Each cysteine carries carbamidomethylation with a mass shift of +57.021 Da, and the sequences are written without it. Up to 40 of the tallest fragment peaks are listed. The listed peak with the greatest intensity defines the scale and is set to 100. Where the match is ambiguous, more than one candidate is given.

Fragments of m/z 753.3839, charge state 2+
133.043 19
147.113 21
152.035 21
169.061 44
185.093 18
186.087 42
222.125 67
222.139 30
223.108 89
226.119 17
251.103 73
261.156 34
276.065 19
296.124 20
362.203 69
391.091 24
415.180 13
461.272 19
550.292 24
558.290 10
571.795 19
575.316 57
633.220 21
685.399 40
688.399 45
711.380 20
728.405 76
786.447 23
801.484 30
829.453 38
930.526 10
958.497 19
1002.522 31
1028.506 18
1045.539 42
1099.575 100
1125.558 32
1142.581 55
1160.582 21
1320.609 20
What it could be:
#1 SYLPSETPEGVK(carb)R [fairly confident]
Modifications: carbamylation on K12 | Theoretical neutral mass: 1504.7522 Da | Mass error: +0.7 ppm | Backbone bonds with an ion: 5 of 12 | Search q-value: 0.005 | From protein: Lipoxygenase (KK1_021865, A0A151TMH0) | Measured neutral mass: 1504.753 Da | Residues the ladder does not order: S1-Y2, P4-S5, P8-R13
Fragment ions:
m/z 728.405: y6+
m/z 829.453: y7+
m/z 958.497: y8+
m/z 1142.581: y10+
m/z 571.795: y10++
m/z 251.103: b2+
m/z 711.380: y6-NH3+
m/z 1028.506: y9-NH3+
m/z 1125.558: y10-NH3+
m/z 223.108: a2+
m/z 415.180: int PSET

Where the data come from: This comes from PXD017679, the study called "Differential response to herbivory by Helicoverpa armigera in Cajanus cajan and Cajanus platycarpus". Taxonomy: Cajanus cajan. Conditions of this sample: material: leaf. The digestion used trypsin. Acquisition instrument: Q Exactive HF.